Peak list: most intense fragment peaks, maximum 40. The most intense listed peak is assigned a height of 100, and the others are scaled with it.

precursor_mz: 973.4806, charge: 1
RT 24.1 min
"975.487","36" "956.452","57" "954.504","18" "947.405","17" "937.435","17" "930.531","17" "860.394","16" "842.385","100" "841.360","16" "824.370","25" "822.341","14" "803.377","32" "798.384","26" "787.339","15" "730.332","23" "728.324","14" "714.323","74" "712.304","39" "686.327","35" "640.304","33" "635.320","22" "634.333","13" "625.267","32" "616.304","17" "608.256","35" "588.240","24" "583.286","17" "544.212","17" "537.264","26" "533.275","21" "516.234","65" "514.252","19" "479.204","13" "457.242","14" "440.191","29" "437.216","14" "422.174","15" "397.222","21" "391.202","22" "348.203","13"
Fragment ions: 391.20 b4, 397.22 y3, 437.22 y4-NH3, 583.29 y5, 640.30 y6, 686.33 a7, 714.32 b7, 803.38 y7, 824.37 b8-H2O, 842.39 b8, 956.45 prec-NH3
Interpretation: GIYGEGHQI
Reliability: confident
Calculated mass: 972.4665 Da
Share of listed intensity explained: 40%
Protein match: 3 beta-hydroxysteroid dehydrogenase type 7 (HSD3B7, Q9H2F3)
Neutral mass: 972.473 Da

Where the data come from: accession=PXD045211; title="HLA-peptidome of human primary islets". In terms of species, the sample is from Homo sapiens. Sample conditions: material: pancreatic islets; clinical group: non-diabetic donor; treatment: none (untreated); extract: HLA class I-bound peptides (W6/32 immunoprecipitation). There was no protease digestion in this experiment. MS used: timsTOF SCP.